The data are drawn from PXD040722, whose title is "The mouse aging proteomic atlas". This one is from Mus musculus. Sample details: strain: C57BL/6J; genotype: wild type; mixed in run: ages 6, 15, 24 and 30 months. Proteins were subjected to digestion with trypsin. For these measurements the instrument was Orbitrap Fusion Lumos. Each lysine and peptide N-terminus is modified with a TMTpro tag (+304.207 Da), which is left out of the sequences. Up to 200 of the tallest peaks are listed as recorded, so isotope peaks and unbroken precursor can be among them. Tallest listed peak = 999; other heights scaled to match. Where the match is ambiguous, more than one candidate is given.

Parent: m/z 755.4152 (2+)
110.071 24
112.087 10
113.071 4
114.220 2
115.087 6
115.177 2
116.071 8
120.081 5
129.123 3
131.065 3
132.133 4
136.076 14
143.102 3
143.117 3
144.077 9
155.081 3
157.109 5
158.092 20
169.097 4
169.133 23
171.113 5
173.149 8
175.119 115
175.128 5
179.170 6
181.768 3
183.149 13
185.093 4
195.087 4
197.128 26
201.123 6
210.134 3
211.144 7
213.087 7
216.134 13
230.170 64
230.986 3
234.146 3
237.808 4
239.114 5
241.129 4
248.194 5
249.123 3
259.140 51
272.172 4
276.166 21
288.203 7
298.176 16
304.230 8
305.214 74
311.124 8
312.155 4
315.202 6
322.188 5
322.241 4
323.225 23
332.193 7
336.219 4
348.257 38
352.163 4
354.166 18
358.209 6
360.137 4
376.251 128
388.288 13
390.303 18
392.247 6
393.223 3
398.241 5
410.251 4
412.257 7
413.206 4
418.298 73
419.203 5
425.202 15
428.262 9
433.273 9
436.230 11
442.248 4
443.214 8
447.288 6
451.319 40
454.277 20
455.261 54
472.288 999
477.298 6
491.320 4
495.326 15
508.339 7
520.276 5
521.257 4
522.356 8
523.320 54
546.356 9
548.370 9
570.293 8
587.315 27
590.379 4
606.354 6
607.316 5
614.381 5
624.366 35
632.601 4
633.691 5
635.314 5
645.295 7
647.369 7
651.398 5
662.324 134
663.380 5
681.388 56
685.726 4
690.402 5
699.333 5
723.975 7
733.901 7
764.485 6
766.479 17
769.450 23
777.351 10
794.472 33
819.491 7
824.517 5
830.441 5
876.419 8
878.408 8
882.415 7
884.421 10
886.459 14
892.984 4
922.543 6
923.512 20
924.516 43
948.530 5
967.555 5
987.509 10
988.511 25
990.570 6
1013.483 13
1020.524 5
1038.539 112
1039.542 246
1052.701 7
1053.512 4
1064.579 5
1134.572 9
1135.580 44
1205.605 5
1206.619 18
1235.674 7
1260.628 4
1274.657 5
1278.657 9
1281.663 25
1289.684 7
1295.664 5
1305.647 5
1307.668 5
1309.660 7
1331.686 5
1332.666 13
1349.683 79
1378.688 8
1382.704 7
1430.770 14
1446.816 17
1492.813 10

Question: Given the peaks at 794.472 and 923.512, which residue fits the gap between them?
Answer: Gap: 129.040 | Match: glutamate (E) | Residue mass: 129.043

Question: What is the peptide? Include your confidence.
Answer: AFTGIEDPVTR
Match confidence: high, 99%
Runners-up: n/a

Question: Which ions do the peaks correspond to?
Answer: 175.119 [y1]; 276.166 [y2]; 472.288 [y4]; 587.315 [y5]; 886.459 [y8]; 987.509 [y9]; 1134.572 [y10]; 376.251 [b1]; 523.320 [b2]; 624.366 [b3]; 681.388 [b4]; 794.472 [b5]; 923.512 [b6]; 1038.539 [b7]; 157.109 [y1-H2O]; 158.092 [y1-NH3]; 259.140 [y2-NH3]; 358.209 [y3-NH3]; 454.277 [y4-H2O]; 455.261 [y4-NH3]; 570.293 [y5-NH3]; 699.333 [y6-NH3]; 606.354 [b3-H2O]; 663.380 [b4-H2O]; 1020.524 [b7-H2O]; 348.257 [a1]; 495.326 [a2]; 766.479 [a5]; 143.117 [internal-GI-CO]; 169.133 [internal-PV-CO]; 171.113 [internal-GI]; 185.093 [internal-DP-CO]; 197.128 [internal-PV]; 201.123 [internal-VT]; 213.087 [internal-DP]; 249.123 [internal-FT]; 298.176 [internal-PVT]; 312.155 [internal-DPV]; 413.206 [internal-DPVT]; 112.087 [R-NH3 immonium]; 120.081 [F immonium]; 305.214 [cleaved tag]; 132.133 [tag reporter]

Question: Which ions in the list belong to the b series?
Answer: b1, b2, b3, b4, b5, b6 and b7.

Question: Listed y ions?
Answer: y1, y2, y4, y5, y8, y9 and y10.